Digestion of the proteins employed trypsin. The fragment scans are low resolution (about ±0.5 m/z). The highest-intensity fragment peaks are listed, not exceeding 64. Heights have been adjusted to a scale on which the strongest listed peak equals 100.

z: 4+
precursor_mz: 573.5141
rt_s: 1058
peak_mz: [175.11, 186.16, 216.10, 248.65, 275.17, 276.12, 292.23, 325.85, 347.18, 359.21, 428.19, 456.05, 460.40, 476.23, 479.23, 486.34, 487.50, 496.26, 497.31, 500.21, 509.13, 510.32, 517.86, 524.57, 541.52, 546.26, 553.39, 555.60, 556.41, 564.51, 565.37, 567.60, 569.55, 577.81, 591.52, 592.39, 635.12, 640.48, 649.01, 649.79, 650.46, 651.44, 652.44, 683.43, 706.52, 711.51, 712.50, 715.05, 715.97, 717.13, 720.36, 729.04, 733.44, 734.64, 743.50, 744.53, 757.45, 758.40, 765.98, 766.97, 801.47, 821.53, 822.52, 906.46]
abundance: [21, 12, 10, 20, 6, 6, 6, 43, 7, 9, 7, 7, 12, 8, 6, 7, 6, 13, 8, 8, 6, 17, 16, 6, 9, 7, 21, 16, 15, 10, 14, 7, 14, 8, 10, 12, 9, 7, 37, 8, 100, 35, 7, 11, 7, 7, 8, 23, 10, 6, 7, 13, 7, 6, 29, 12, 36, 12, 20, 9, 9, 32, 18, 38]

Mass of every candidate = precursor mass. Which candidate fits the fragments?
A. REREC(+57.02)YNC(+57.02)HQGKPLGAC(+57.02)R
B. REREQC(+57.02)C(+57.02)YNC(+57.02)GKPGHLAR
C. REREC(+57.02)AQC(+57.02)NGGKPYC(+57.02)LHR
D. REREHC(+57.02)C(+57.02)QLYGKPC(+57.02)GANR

Which one? B, REREQC(+57.02)C(+57.02)YNC(+57.02)GKPGHLAR.

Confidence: 99%
Marked peaks: {"y(1)": 175.11, "y(3)": 359.21, "y(4)": 496.26, "y(4)++": 248.65, "y(5)": 553.39, "y(6)": 650.46, "y(6)++": 325.85, "y(10)++": 555.60, "b(7)++": 510.32, "b(9)++": 649.01, "b(10)++": 729.04, "b(11)++": 757.45, "b(12)++": 821.53, "y(4)-NH3": 479.23, "y(6) 13C": 651.44}